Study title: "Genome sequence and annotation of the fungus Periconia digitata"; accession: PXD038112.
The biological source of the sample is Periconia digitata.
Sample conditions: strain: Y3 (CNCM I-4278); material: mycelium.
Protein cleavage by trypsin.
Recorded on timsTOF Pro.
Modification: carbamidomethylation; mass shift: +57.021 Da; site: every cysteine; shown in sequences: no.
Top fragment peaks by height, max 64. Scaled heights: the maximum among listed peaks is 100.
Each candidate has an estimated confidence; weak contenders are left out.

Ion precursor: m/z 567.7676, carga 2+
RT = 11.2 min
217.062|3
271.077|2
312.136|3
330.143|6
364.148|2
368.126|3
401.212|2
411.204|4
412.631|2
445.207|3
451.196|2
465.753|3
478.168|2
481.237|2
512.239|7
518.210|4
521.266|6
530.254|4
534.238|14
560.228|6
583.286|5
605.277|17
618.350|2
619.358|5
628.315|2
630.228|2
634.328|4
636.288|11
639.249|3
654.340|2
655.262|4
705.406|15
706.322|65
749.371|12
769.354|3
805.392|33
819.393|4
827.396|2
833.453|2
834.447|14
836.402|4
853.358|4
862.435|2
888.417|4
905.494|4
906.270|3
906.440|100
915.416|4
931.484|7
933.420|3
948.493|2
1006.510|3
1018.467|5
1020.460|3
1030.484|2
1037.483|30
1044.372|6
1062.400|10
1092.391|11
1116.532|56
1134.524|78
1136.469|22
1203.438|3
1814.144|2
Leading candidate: PMTVTACAQR [99%]
Modifications: only the fixed ones
Monoisotopic mass: 1133.5321 Da
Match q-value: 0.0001
Measured neutral mass: 1133.521 Da
Order not fixed by the main ion series: C7-R10
Peak identities: y4 at 534.238, y5 at 605.277, y6 at 706.322, y7 at 805.392, y8 at 906.440, y9 at 1037.483, b3 at 330.143, b5 at 530.254, y8-H2O at 888.417, y8-NH3++ at 445.207, y9-NH3 at 1020.460, b3-H2O at 312.136, b4-H2O at 411.204, b5-H2O at 512.239, b6-H2O at 583.286, p at 1134.524